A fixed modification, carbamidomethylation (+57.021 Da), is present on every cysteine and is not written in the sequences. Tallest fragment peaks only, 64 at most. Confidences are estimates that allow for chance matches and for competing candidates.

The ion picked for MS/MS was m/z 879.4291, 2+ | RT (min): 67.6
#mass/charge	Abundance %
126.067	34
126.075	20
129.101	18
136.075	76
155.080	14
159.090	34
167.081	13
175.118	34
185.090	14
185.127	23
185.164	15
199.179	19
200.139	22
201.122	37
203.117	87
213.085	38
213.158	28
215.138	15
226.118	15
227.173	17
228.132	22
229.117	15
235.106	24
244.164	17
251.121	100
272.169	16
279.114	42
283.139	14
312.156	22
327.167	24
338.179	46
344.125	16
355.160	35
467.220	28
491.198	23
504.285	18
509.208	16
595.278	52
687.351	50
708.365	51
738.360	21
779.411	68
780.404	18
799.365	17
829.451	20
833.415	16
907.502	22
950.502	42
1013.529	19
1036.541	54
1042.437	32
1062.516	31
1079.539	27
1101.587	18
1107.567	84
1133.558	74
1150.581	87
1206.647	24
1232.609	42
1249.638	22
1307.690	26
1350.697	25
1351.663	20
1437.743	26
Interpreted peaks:
175.118 → y1
338.179 → y2
467.220 → y3
595.278 → y4
708.365 → y5
779.411 → y6
950.502 → y7
1079.539 → y8
1150.581 → y9
1249.638 → y10
1350.697 → y11
279.114 → b2
509.208 → b4
1062.516 → y8-NH3
1133.558 → y9-NH3
1232.609 → y10-NH3
491.198 → b4-H2O
251.121 → a2
185.127 → internal AL
201.122 → internal TV
136.075 → imm(Y)
Assignment: FMETVAEK(+43.01)ALQEYR
Probability: 0.90
Calculated mass: 1756.8454 Da | Mass error: -1.0 ppm | Explained intensity: 46% | Backbone bonds with an ion: 12 of 13 | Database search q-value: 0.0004 | Organism: Homo sapiens | Residues the ladder does not order: F1-M2

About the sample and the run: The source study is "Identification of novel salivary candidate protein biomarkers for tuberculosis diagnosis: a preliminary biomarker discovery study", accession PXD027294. This sample is of Homo sapiens origin. Experimental condition: material: saliva. Protease used: trypsin. The measurements used Q Exactive as the mass spectrometer and HCD for fragmentation.